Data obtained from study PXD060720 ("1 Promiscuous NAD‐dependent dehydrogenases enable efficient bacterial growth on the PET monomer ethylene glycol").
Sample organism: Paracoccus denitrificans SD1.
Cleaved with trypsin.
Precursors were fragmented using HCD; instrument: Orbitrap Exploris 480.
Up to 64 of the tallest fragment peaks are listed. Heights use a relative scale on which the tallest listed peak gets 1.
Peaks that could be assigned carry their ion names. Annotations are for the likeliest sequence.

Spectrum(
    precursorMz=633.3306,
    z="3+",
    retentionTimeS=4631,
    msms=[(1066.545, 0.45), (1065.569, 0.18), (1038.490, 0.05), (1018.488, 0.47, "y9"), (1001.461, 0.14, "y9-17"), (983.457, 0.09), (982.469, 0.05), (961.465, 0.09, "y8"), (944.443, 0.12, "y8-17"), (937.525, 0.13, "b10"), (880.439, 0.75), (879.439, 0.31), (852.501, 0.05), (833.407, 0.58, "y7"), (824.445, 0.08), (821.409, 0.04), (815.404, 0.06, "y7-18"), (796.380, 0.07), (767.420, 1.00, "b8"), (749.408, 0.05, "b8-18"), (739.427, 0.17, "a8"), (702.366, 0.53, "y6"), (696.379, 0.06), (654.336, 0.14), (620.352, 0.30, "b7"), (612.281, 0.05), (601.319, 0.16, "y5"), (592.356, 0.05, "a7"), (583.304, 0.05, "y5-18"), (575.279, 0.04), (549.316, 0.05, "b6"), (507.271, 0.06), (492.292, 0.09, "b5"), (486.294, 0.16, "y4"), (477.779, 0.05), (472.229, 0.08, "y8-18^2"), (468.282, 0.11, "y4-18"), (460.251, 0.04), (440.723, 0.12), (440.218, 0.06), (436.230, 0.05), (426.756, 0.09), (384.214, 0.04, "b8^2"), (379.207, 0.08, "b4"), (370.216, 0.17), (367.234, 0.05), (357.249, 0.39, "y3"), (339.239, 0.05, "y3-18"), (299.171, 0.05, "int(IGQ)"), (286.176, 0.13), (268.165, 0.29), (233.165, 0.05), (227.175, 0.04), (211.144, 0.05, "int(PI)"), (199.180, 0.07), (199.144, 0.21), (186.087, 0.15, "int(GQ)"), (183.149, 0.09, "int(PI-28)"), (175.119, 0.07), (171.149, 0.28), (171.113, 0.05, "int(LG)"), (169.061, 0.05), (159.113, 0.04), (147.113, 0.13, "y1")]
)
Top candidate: LAGHLGAFIGQMTDEPIK (prob. 0.99)
Modifications: none
Elemental formula: C85H136N22O25S
Calculated monoisotopic mass: 1896.9768 Da
Intensity explained: 56%
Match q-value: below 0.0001
Source protein: D-3-phosphoglycerate dehydrogenase (Pden_0814, A1B082)
Protein positions: 332-349
Protein's organism: Paracoccus denitrificans
Precursor neutral mass: 1896.970 Da